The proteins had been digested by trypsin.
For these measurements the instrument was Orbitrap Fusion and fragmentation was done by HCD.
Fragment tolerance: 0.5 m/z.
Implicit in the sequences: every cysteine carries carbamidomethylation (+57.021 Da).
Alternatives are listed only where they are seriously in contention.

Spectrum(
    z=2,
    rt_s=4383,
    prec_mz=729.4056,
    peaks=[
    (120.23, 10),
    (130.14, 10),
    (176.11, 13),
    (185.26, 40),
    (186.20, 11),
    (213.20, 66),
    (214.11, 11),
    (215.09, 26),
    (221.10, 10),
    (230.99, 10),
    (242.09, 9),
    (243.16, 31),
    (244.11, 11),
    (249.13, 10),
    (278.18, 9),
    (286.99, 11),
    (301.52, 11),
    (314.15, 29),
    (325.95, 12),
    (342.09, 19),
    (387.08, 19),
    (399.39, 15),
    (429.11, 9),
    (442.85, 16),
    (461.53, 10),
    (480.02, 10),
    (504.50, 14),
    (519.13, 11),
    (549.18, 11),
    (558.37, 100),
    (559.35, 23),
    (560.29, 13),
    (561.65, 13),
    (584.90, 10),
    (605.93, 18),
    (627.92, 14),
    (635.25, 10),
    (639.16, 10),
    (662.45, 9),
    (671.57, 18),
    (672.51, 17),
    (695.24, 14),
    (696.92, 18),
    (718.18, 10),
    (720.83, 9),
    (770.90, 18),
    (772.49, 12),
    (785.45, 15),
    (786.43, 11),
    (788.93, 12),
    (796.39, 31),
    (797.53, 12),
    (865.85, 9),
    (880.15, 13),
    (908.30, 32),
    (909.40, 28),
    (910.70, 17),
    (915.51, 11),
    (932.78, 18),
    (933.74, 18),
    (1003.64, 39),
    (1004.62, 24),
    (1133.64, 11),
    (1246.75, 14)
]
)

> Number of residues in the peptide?
Residues: 13.

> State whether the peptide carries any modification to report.
None to report.

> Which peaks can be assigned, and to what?
  461.53 y4
  558.37 y5
  671.57 y6
  785.45 y7
  932.78 y8
  1003.64 y9
  213.20 b2
  130.14 y1-NH3
  915.51 y8-NH3
  185.26 a2
  120.23 immonium F
  559.35 y5 iso1
  1004.62 y9 iso1

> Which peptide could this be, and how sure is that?
LVIEAFNLPENAK - 0.99

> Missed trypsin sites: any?
Zero missed sites.